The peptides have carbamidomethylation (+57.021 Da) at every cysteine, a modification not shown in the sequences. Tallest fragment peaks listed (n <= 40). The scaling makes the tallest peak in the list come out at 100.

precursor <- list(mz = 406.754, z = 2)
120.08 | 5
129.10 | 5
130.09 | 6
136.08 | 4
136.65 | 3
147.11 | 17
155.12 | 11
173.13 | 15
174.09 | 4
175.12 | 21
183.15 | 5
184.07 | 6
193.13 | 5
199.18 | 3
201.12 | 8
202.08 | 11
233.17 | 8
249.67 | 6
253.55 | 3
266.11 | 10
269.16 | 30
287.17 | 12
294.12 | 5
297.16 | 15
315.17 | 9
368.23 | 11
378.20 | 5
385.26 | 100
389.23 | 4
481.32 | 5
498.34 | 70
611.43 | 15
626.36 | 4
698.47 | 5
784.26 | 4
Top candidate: GGSIIPIR - very high
Mods: none
Monoisotopic mass: 811.4916 Da
Share of listed intensity explained: 68%
Protein: Probable alpha/beta-glucosidase agdC (agdC, Q2UQV7)
Position in protein: 761-768
Taxon: Aspergillus oryzae
Neutral mass: 811.493 Da
Matched peaks:
120.08 | 5 unknown
129.10 | 5 unknown
130.09 | 6 unknown
136.08 | 4 unknown
136.65 | 3 unknown
147.11 | 17 unknown
155.12 | 11 unknown
173.13 | 15 int. SI-CO
174.09 | 4 a3
175.12 | 21 y1
183.15 | 5 unknown
184.07 | 6 b3-H2O
193.13 | 5 unknown
199.18 | 3 unknown
201.12 | 8 int. SI
202.08 | 11 b3
233.17 | 8 unknown
249.67 | 6 y4++
253.55 | 3 unknown
266.11 | 10 unknown
269.16 | 30 unknown
287.17 | 12 a4
294.12 | 5 unknown
297.16 | 15 b4-H2O
315.17 | 9 b4
368.23 | 11 y3-NH3
378.20 | 5 unknown
385.26 | 100 y3
389.23 | 4 unknown
481.32 | 5 y4-NH3
498.34 | 70 y4
611.43 | 15 y5
626.36 | 4 unknown
698.47 | 5 unknown
784.26 | 4 unknown

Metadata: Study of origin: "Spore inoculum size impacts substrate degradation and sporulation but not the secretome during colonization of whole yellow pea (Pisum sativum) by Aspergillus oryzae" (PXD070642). Species listed for the study: Lathyrus oleraceus and Aspergillus oryzae RIB40. Sample details: material: aqueous extract of colonized pea; time: 7 days; medium: whole yellow pea (solid-state fermentation). Proteolytic enzyme: trypsin. The spectra were recorded on Orbitrap Exploris 480.